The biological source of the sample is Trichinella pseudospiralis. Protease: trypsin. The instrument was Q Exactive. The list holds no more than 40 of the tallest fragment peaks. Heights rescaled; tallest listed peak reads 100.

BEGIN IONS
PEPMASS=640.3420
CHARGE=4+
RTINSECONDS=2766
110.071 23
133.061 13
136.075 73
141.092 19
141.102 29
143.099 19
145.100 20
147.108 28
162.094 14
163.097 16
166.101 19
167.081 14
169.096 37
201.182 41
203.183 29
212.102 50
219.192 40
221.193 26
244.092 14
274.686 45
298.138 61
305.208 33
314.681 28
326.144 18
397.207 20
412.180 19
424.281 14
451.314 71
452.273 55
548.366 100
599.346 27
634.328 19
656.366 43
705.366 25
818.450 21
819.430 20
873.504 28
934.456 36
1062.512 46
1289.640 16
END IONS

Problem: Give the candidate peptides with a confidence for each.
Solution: [iTRAQ8plex]-FFGYDQINPAEVPNNPK[iTRAQ8plex] (confidence 99%)

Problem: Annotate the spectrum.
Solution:
  451.314 y1 +K[iTRAQ8plex]
  548.366 y2 +P
  274.686 y2++
  873.504 y5 +PNN
  452.273 b1 +[iTRAQ8plex]-F
  599.346 b2 +F
  656.366 b3 +G
  819.430 b4 +Y
  934.456 b5 +D
  1062.512 b6 +Q
  1289.640 b8 +IN
  424.281 a1
  141.102 int. PA-CO
  169.096 int. PA
  212.102 int. NP
  244.092 int. DQ
  298.138 int. PAE
  326.144 int. PNN
  397.207 int. PAEV
  412.180 int. NPAE
  136.075 imm(Y)
  305.208 whole tag

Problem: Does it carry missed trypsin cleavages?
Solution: Count: 0.

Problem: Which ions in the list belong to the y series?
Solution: y1, y2 and y5.

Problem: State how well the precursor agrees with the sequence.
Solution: Error -1.5 ppm vs. calculated m/z 640.3429.

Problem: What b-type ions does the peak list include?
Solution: b1, b2, b3, b4, b5, b6 and b8.